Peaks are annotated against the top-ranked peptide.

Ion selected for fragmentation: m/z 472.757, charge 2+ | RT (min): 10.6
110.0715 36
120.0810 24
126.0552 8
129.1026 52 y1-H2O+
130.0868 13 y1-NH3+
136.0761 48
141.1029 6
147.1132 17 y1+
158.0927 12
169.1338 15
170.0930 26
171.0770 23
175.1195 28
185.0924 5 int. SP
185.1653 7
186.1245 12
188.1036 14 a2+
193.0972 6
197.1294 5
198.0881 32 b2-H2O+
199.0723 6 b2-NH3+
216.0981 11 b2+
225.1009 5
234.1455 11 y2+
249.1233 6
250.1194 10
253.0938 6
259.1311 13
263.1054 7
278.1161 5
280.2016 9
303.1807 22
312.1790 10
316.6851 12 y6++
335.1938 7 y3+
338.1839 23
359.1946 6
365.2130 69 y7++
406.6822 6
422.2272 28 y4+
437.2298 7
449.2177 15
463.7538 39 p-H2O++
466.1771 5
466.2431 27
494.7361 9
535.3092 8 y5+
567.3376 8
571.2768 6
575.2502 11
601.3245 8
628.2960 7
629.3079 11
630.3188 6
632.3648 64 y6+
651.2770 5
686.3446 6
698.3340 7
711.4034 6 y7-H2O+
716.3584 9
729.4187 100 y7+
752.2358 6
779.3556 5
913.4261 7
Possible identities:
#1 QSPPISTSK (0.99)
Molecular formula: C40H69N11O15
Matched intensity: 47%
From protein: Dual specificity protein kinase TTK (TTK, P33981)
Organism: Homo sapiens
Measured neutral mass: 943.499 Da

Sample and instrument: This one is from Homo sapiens. Conditions of this sample: strain: RPMI8226; material: myeloma cell line immunoprecipitate; genotype: transfected with HA-EZH2 plasmid; treatment: anti-HA immunoprecipitation (bait HA-EZH2); extract: anti-HA immunoprecipitate, SDS-PAGE gel band, trypsin digest. Enzyme used for proteolysis: trypsin. Instrument: LTQ Orbitrap, HCD.